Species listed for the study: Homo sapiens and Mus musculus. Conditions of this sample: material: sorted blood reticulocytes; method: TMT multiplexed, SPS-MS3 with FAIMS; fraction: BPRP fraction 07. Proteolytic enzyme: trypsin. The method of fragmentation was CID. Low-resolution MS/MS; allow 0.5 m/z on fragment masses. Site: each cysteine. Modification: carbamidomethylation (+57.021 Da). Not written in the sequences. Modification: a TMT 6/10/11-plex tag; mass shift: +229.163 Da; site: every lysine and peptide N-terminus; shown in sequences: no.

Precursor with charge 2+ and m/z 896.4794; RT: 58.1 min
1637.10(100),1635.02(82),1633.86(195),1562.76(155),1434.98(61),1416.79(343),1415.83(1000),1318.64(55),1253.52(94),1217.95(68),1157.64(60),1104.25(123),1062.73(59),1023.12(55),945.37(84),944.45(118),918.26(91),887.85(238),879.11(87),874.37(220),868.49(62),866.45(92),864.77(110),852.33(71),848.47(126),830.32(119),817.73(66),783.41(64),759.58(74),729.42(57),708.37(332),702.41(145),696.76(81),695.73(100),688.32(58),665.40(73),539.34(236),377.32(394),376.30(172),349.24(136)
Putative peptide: FPTLCNQYYK, 99%
Theoretical neutral mass: 1790.9431 Da
Precursor error: +0.6 ppm
Explained intensity: 60%
Backbone bonds with an ion: 8 of 9
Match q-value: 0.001
Stretches of unproven order: T3-L4
Identified fragments: y1 = 376.30, y2 = 539.34, y3 = 702.41, y4 = 830.32, y6 = 1104.25, y8 = 1318.64, y9 = 1415.83, y9^2 = 708.37, b1 = 377.32, b4 = 688.32, b5 = 848.47, b8 = 1253.52, a1 = 349.24, a7 = 1062.73, y5 or b6-H2O = 944.45, y9 isotope = 1416.79